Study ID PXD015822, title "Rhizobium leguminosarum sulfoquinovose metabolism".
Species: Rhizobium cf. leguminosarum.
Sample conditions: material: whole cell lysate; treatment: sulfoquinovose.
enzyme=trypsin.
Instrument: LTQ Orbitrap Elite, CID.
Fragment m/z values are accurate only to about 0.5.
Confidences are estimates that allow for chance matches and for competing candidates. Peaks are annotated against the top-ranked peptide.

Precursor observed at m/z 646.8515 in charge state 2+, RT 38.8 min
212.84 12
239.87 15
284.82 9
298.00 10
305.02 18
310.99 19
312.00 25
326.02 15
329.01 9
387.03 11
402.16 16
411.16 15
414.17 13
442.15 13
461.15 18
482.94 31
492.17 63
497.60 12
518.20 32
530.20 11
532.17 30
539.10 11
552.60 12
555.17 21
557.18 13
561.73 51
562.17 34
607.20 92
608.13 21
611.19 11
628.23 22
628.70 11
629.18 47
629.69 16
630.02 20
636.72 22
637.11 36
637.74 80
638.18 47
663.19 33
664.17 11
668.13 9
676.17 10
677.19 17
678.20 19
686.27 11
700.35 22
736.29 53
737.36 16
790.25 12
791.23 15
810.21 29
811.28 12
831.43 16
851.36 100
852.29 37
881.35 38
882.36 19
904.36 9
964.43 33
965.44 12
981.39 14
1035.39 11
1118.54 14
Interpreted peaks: 312.00 (y2 +HR); 411.16 (y3 +V); 607.20 (y5 +PV); 736.29 (y6 +E); 851.36 (y7 +D); 964.43 (y8 +L); 482.94 (y8++); 1035.39 (y9 +A); 518.20 (y9++); 561.73 (y10++ +S); 329.01 (b4); 442.15 (b5 +L); 557.18 (b6 +D); 686.27 (b7 +E); 981.39 (b10 +PVV); 1118.54 (b11 +H); 492.17 (y4-H2O); 310.99 (b4-H2O); 539.10 (b6-H2O); 668.13 (b7-H2O); 414.17 (a5); 637.74 (prec-H2O++); 608.13 (y5 iso1); 737.36 (y6 iso1); 852.29 (y7 iso1); 965.44 (y8 iso1)
Top candidate: GLSALDEPVVHR, probability 0.99
Elemental formula: C56H93N17O18; Precursor error: -0.0 ppm; Explained intensity: 52%; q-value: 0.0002; Neutral mass: 1291.688 Da